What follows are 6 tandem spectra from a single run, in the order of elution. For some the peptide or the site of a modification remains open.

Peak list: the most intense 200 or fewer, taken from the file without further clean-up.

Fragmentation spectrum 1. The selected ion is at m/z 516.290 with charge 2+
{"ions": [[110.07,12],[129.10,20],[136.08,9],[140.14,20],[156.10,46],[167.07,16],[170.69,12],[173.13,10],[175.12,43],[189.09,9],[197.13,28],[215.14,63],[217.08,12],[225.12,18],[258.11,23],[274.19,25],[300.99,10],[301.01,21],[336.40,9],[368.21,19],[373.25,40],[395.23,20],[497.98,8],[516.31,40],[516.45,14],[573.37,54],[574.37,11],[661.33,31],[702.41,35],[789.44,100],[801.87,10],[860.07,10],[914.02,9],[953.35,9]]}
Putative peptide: ELSEK[Lactyl]VVR
Match probability: 90%
Peak annotations: 789.44 [y6]; 215.14 [a2]; 573.37 [y4]; 175.12 [y1]; 373.25 [y3]; 702.41 [y5]; 274.19 [y2]; 395.23 [y6 2+]; 225.12 [b2-H2O]; 217.08 [internal SE]; 574.37 [y4 13C]; 189.09 [internal SE-CO]

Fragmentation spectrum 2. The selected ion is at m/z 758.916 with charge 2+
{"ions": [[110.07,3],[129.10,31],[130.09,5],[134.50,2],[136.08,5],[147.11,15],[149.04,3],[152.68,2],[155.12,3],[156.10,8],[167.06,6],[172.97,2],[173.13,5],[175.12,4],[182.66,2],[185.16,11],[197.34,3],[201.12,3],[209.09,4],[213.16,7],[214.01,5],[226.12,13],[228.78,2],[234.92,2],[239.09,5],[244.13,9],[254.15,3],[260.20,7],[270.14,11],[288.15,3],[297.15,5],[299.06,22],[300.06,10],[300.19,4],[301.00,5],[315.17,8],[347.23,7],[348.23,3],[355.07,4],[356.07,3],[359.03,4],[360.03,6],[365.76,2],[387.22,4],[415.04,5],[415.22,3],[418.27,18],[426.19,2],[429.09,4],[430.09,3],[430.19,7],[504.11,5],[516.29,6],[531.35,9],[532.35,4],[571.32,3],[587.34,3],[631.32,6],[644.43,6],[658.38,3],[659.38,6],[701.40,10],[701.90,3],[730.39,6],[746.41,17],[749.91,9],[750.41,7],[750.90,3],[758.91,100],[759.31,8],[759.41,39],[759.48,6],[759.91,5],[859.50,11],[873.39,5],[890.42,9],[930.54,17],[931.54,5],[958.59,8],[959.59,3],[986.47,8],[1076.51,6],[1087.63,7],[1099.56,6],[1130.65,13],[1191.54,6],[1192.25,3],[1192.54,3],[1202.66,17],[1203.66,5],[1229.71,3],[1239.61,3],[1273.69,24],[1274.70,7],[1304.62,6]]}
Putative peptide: DKADENK[Lactyl]IIASLK
Match probability: 90%
Peak annotations: 758.91 [p 2+]; 759.41 [p 2+ 13C]; 129.10 [y1-H2O]; 1273.69 [y11]; 418.27 [y4]; 1202.66 [y10]; 147.11 [y1]; 226.12 [b2-H2O]; 701.40 [y12 2+]; 244.13 [b2]; 531.35 [y5]; 749.91 [p-H2O 2+]; 315.17 [b3]; 986.47 [b8]; 958.59 [y8]; 1274.70 [y11 13C]; 430.19 [b4]; 347.23 [y3]; 1087.63 [y9]; 750.41 [p-H2O 2+ 13C]; 260.20 [y2]; 644.43 [y6]; 1099.56 [b9]; 1203.66 [y10 13C]; 297.15 [b3-H2O]; 130.09 [y1-NH3]; 759.91 [p 2+ 13C2]; 873.39 [b7]; 532.35 [y5 13C]; 750.90 [p-H2O 2+ 13C2]; 1239.61 [b11-H2O]; 959.59 [y8 13C]; 701.90 [y12 2+ 13C]; 348.23 [y3 13C]

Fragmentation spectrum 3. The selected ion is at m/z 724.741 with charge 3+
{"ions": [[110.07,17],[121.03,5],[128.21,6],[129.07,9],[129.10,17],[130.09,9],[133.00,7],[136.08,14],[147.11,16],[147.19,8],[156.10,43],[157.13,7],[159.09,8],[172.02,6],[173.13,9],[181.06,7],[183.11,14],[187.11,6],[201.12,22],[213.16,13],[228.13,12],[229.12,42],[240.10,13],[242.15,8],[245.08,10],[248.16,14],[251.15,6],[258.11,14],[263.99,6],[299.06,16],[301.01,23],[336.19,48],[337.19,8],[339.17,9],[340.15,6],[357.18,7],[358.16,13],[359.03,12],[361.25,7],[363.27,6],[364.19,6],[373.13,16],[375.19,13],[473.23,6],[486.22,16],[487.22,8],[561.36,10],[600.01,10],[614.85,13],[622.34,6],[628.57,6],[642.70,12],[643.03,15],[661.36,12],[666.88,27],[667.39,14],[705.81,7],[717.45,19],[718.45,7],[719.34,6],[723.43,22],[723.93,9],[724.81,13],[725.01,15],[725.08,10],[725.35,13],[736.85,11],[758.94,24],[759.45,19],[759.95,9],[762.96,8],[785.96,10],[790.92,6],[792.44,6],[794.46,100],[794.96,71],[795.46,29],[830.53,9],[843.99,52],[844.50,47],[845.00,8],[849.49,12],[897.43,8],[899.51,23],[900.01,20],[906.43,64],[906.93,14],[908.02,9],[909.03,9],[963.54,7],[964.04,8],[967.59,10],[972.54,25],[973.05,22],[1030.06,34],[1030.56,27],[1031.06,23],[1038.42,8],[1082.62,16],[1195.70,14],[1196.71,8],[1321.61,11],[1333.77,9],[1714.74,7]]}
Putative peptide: LDEQVAALHLDHLGVK[Lactyl]LTK
Match probability: 90%
Peak annotations: 794.46 [y14 2+]; 794.96 [y14 2+ 13C]; 843.99 [y15 2+]; 844.50 [y15 2+ 13C]; 229.12 [b2]; 1030.06 [y18 2+]; 795.46 [y14 2+ 13C2]; 1030.56 [y18 2+ 13C]; 666.88 [y11 2+]; 972.54 [y17 2+]; 758.94 [y13 2+]; 899.51 [y16-NH3 2+]; 1031.06 [y18 2+ 13C2]; 973.05 [y17 2+ 13C]; 201.12 [a2]; 900.01 [y16-NH3 2+ 13C]; 717.45 [y6]; 759.45 [y13 2+ 13C]; 110.07 [imm(H)]; 129.10 [y1-H2O]; 1082.62 [y9]; 486.22 [b4]; 147.11 [y1]; 373.13 [internal DEQ]; 248.16 [y2]; 1195.70 [y10]; 258.11 [internal EQ]; 667.39 [y11 2+ 13C]; 240.10 [internal EQ-H2O]; 358.16 [b3]; 228.13 [internal QV]; 561.36 [y4]; 967.59 [y8]; 785.96 [y14-NH3 2+]; 245.08 [internal DE]; 130.09 [y1-NH3]; 908.02 [y16 2+]; 339.17 [internal EQV-H2O]; 830.53 [y7]; 759.95 [y13 2+ 13C2]; 964.04 [y17-H2O 2+ 13C]; 845.00 [y15 2+ 13C2]; 242.15 [internal VAA]; 1196.71 [y10 13C]; 357.18 [internal EQV]; 963.54 [y17-H2O 2+]; 361.25 [y3]; 718.45 [y6 13C]; 251.15 [internal LH]; 340.15 [b3-H2O]

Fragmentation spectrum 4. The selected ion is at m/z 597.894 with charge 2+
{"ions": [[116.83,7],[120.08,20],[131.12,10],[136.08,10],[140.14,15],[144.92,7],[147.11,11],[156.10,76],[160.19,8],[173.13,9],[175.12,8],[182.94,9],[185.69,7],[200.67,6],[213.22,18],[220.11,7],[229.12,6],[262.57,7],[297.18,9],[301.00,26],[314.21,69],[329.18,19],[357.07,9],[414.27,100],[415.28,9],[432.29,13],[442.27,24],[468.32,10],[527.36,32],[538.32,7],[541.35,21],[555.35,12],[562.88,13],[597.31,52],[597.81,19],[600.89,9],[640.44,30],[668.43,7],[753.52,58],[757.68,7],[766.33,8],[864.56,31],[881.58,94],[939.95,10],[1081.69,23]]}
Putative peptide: IK[Lactyl]QLILPGIK
Match probability: 90%
Peak annotations: 414.27 [y4]; 881.58 [y8]; 314.21 [b2]; 753.52 [y7]; 527.36 [y5]; 864.56 [y8-NH3]; 640.44 [y6]; 442.27 [b3]; 1081.69 [y9]; 541.35 [y9 2+]; 329.18 [internal K[Lactyl]Q]; 555.35 [b4]; 147.11 [y1]; 468.32 [internal QLIL]; 415.28 [y4 13C]; 297.18 [b2-NH3]; 668.43 [b5]; 538.32 [b4-NH3]

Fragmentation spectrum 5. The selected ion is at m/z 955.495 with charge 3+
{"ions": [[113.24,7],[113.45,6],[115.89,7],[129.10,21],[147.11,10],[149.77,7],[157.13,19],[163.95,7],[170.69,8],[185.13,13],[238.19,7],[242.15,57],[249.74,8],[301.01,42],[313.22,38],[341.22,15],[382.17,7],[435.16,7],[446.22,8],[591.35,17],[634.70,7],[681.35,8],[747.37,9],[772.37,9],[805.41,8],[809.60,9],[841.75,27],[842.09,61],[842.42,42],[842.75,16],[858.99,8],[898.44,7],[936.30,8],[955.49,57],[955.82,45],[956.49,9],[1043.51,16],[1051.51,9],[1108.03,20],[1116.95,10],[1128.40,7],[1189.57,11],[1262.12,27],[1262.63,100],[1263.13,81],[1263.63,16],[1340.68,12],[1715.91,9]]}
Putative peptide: ALGVPLVEHQTDLMK[hydroxyisobutyryl]GEHMTPAYLK
Match probability: 30%
Peak annotations: 1262.63 [y21 2+]; 1263.13 [y21 2+ 13C]; 955.49 [p 3+]; 242.15 [b3]; 955.82 [p 3+ 13C]; 313.22 [a4]; 129.10 [y1-H2O]; 1108.03 [y18 2+]; 157.13 [a2]; 591.35 [y5]; 1263.63 [y21 2+ 13C2]; 1043.51 [y17 2+]; 341.22 [b4]; 185.13 [b2]; 1340.68 [y23 2+]; 147.11 [y1]

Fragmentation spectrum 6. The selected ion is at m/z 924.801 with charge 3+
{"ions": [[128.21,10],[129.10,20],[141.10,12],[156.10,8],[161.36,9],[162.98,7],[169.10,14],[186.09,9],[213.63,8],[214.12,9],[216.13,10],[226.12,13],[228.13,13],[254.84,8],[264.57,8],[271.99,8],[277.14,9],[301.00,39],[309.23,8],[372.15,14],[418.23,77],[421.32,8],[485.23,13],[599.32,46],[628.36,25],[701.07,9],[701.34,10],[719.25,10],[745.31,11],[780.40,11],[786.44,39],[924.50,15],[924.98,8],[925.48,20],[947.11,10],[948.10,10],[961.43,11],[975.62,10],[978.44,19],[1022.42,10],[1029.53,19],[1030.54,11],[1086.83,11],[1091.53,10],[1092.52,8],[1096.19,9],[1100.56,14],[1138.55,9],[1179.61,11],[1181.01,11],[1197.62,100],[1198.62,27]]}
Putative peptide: VNN[Deamidated]AEYAK[hydroxyisobutyryl]INEQLPAGWGTPIPSSK picked at isotope +1
Match probability: 15%
Not ruled out: VNNAEYAK[hydroxyisobutyryl]IN[Deamidated]EQLPAGWGTPIPSSK picked at isotope +1 (confidence 15%)
Peak annotations under the best match: 1197.62 [y12]; 418.23 [y4]; 599.32 [y12 2+]; 786.44 [y8]; 1198.62 [y12 13C]; 628.36 [y6]; 129.10 [y1-H2O]; 1029.53 [y10]; 169.10 [internal PA]; 1100.56 [y11]; 372.15 [internal NEQ]; 485.23 [internal INEQ]; 226.12 [internal PAG]; 228.13 [internal IN]; 141.10 [internal PA-CO]; 1179.61 [y12-H2O]; 1030.54 [y10 13C]; 745.31 [b7-H2O]; 216.13 [y2-H2O]; 214.12 [b2]

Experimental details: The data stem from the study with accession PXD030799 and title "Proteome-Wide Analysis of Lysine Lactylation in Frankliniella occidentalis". Sampled organism(s): Frankliniella sp. BIOUG14947-G11. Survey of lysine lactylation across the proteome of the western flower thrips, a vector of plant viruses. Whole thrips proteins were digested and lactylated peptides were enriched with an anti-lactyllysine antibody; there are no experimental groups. Recorded for this sample: material: whole insect; extract: anti-lactyllysine immunoaffinity enrichment. Protease for the digest: trypsin. The measurements used Q Exactive HF as the mass spectrometer and HCD for fragmentation.